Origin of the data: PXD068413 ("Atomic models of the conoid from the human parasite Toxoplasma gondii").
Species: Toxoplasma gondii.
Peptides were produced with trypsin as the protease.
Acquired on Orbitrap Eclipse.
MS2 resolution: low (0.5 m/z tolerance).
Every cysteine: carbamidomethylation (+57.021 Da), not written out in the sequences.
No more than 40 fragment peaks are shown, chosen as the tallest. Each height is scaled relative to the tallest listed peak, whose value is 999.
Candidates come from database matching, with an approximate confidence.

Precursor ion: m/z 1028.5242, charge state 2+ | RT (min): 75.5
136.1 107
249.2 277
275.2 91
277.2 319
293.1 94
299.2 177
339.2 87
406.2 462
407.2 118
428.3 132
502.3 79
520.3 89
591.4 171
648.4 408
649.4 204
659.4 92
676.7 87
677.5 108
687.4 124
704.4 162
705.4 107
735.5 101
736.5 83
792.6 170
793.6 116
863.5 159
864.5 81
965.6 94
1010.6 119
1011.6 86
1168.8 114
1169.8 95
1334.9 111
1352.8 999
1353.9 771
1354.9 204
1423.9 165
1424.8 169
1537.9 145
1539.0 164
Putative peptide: LYEINAPSGTFAGSPYLQK
Estimated confidence: 99%
Chemical formula: C95H142N22O29
Explained intensity: 78%
Taxon: Toxoplasma gondii
Precursor neutral mass: 2055.034 Da
Stretches of unproven order: L1-Y2, P7-S8, G9-T10, P15-L17, Q18-K19
Explained peaks: 275.2 y2 +QK; 648.4 y5 +PYL; 735.5 y6 +S; 792.6 y7 +G; 863.5 y8 +A; 1010.6 y9 +F; 1168.8 y11 +GT; 1352.8 y13 +PS; 1423.9 y14 +A; 1537.9 y15 +N; 277.2 b2 +LY; 406.2 b3 +E; 704.4 b6 +INA; 1334.9 y13-H2O; 502.3 b4-NH3; 687.4 b6-NH3; 249.2 a2; 136.1 Y immonium; 407.2 b3 13C; 649.4 y5 13C; 864.5 y8 13C; 1011.6 y9 13C; 1169.8 y11 13C; 1353.9 y13 13C; 1424.8 y14 13C; 1539.0 y15 13C